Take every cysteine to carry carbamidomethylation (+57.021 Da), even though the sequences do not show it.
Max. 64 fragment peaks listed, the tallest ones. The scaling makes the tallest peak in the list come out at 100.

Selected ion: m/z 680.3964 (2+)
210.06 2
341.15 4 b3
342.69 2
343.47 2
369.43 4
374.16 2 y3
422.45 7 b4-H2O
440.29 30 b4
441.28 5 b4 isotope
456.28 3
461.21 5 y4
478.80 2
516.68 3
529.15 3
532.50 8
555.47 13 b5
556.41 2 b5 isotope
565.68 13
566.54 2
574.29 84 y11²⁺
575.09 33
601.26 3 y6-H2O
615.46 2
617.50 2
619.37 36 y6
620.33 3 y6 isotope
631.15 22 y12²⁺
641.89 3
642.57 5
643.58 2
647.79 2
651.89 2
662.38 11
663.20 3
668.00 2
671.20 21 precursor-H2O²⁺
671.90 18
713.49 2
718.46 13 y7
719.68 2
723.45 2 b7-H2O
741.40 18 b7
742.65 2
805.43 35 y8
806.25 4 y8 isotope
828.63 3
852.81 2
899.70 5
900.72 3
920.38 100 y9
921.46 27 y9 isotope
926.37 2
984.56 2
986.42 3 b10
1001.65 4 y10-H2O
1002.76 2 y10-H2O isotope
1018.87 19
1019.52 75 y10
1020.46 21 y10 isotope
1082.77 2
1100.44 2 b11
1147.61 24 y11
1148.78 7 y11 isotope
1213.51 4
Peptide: VLKVDSVSASNLK (99%)
Chemical formula: C59H106N16O20 | Bond coverage: 10 of 12 | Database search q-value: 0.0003 | Protein: Clostridial hydrophobic W (FXB42_07820, A0A5D0WNU2) | Location: 255-267 | Residues whose order the peaks leave open: S8-A9, L12-K13

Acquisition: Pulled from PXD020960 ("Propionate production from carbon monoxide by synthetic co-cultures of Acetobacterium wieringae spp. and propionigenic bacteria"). The study's record names Acetobacterium wieringae and Anaerotignum neopropionicum DSM 3847. The sample: strain: Acetobacterium wieringae strain JM + Anaerotignum neopropionicum DSM 3847; material: cell pellet; treatment: carbon monoxide with 20 mM acetate; medium: basal medium with 1 mM formate, 0.1 g/L yeast extract, 20 mM acetate, CO/N2/CO2 (50:30:20) headspace; time: day 4; extract: SDS lysate, in-gel trypsin digest; fraction: gel slice 1. For digestion, trypsin was used. The mass spectrometer used was LTQ Orbitrap, with CID as the fragmentation method. Fragments were measured at unit resolution, so match them within 0.5 m/z.